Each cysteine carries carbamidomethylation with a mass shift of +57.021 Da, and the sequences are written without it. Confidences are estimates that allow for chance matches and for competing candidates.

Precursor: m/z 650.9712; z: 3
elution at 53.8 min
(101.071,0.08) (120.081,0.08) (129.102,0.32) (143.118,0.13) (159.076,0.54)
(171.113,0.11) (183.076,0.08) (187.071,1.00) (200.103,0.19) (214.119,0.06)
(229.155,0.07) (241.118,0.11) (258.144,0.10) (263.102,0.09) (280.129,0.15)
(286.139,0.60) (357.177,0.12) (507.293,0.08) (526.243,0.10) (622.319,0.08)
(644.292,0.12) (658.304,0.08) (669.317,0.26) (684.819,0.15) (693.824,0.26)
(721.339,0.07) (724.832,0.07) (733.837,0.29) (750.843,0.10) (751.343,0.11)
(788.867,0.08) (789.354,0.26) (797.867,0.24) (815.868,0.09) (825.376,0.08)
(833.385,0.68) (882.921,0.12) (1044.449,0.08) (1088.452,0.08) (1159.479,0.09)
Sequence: DAVAQEGQCRVDDKVNF
Match confidence: 99%
Explained intensity: 73%
Bonds covered: 8 of 16
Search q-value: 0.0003
Source protein: Ubiquitin carboxyl-terminal hydrolase isozyme L1 (UCHL1, P09936)
Protein positions: 144-160
Species: Homo sapiens
Specificity: one end was not made by the enzyme
Order taken from the database: D1-A2, G7-D12, K14-V15, N16-F17
Ions assigned: 101.071 (imm. Q) | 120.081 (imm. F) | 143.118 (int AV-CO) | 159.076 (a2) | 171.113 (int AV) | 187.071 (b2) | 200.103 (int AQ) | 214.119 (int VN) | 258.144 (a3) | 263.102 (y2-NH3) | 280.129 (y2) | 286.139 (b3) | 357.177 (b4) | 507.293 (y4) | 622.319 (y5) | 669.317 (y11^2+) | 724.832 (y12-H2O^2+) | 733.837 (y12^2+) | 788.867 (y13-H2O^2+) | 789.354 (y13-NH3^2+) | 797.867 (y13^2+) | 833.385 (y14^2+) | 882.921 (y15^2+)

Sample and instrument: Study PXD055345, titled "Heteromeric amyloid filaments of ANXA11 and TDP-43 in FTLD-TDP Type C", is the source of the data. Organism(s): Homo sapiens. The sample: material: prefrontal cortex, sarkosyl-insoluble filament extract; clinical group: FTLD-TDP type C; extract: sarkosyl-insoluble, chymotrypsin digest; fraction: 1. Digested with chymotrypsin. The mass spectrometer used was Q Exactive Plus, with HCD as the fragmentation method.